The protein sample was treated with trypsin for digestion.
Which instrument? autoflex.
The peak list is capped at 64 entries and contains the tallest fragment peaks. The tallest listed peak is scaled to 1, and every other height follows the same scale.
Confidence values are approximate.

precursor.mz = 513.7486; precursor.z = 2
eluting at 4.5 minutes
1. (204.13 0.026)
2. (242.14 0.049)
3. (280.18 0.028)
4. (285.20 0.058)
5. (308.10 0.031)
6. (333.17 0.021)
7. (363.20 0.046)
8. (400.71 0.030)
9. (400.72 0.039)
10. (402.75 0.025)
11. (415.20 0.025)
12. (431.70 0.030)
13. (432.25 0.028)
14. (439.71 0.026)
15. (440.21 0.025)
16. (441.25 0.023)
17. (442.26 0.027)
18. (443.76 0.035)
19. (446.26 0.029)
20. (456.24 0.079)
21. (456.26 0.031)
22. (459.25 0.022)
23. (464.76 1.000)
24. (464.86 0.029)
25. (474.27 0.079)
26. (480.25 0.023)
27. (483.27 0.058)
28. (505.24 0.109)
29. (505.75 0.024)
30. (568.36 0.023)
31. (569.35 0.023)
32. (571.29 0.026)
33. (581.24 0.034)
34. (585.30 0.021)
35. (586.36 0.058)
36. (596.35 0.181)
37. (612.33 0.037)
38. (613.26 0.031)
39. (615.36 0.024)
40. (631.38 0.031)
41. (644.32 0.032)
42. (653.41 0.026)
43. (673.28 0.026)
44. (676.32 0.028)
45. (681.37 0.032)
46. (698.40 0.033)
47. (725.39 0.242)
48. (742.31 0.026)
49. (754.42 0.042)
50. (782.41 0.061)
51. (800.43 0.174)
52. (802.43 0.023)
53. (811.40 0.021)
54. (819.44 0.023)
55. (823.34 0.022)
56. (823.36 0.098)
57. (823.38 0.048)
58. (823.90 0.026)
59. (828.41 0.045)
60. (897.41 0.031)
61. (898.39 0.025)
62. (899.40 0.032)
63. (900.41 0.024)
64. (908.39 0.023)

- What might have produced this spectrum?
  KRES(ph)IEGK - 0.99

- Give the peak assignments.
  204.13 (y2+), 242.14 (b4-H3PO4++), 285.20 (b2+), 333.17 (y3+), 363.20 (b6-H3PO4++), 400.72 (y7-H3PO4++), 431.70 (b7-H2O++), 446.26 (y4+), 464.76 (p-H3PO4++), 483.27 (b4-H3PO4+), 505.24 (p-NH3++), 581.24 (b4+), 596.35 (b5-H3PO4+), 613.26 (y5+), 644.32 (y6-H3PO4+), 676.32 (b5-H2O+), 725.39 (b6-H3PO4+), 742.31 (y6+), 782.41 (b7-H3PO4+), 800.43 (y7-H3PO4+), 823.36 (b6+), 898.39 (y7+)